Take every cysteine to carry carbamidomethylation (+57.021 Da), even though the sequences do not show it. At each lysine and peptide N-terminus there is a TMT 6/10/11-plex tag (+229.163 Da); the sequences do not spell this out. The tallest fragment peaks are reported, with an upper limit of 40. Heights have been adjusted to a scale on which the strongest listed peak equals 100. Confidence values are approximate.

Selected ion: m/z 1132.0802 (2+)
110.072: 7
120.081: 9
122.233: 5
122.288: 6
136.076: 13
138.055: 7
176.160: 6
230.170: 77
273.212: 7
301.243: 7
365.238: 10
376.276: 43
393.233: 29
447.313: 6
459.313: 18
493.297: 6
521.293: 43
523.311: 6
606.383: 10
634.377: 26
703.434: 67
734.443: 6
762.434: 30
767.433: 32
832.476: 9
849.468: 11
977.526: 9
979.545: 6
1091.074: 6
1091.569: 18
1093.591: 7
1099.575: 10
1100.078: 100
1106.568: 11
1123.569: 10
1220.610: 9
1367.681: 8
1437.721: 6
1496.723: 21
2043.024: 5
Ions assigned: 120.081 = imm. F, 136.076 = imm. Y, 230.170 = whole tag, 365.238 = a1, 376.276 = y1, 393.233 = b1, 459.313 = y2-64, 493.297 = a2, 521.293 = b2, 523.311 = y2, 606.383 = a3, 634.377 = b3, 703.434 = y4-64, 734.443 = a4, 762.434 = b4, 767.433 = y4, 832.476 = y5-64, 849.468 = b5, 977.526 = b6, 979.545 = y6-64, 1093.591 = y7-64, 1100.078 = prec-64^2, 1106.568 = b7, 1123.569 = prec-17^2, 1220.610 = b8, 1367.681 = b9, 1437.721 = y10-64, 1496.723 = b10
Best match: YQLQSQENFEPFM(ox)K - secure, 99%
Modified residues: oxidation on M13
Share of listed intensity explained: 87%
Bonds covered: 12 of 13
Protein: Fatty acid-binding protein, liver (Fabp1, P12710)
Organism: Mus musculus
Order taken from the database: P11-F12

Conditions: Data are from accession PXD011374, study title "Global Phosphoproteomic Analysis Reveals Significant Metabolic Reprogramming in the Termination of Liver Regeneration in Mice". Species: Mus musculus. Recorded for this sample: material: liver; extract: phosphopeptides (IMAC enrichment). Digested with trypsin. Fragmentation by HCD; spectra measured on Q Exactive Plus.